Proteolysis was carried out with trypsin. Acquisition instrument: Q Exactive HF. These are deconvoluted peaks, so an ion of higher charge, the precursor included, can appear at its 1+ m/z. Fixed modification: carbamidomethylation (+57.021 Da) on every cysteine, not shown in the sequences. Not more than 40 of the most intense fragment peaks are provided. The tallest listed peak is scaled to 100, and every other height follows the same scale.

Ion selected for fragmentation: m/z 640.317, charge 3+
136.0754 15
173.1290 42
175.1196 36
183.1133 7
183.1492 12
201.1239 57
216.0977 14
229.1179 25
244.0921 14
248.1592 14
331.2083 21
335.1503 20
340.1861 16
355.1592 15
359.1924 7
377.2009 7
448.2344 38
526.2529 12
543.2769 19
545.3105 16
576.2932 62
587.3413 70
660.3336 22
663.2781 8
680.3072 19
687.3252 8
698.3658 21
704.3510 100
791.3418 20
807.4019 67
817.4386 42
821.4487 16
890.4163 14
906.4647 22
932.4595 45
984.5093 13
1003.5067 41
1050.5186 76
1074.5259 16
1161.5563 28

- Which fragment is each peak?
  [(173.1290, "a2"), (175.1196, "y1"), (183.1133, "b2-H2O"), (201.1239, "b2"), (216.0977, "int(SQ)"), (229.1179, "int(DI)"), (244.0921, "int(EN)"), (335.1503, "y2"), (448.2344, "y3"), (526.2529, "b5-NH3"), (543.2769, "b5"), (576.2932, "y4"), (687.3252, "y5-NH3"), (704.3510, "y5"), (817.4386, "y6"), (932.4595, "y7"), (1003.5067, "y8"), (1074.5259, "y9"), (1161.5563, "y10")]

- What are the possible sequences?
  SLENVSQSAADIQQICR
Estimated confidence: 99%

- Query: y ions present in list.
  y1, y2, y3, y4, y5, y6, y7, y8, y9 and y10.

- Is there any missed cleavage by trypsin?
  There are none.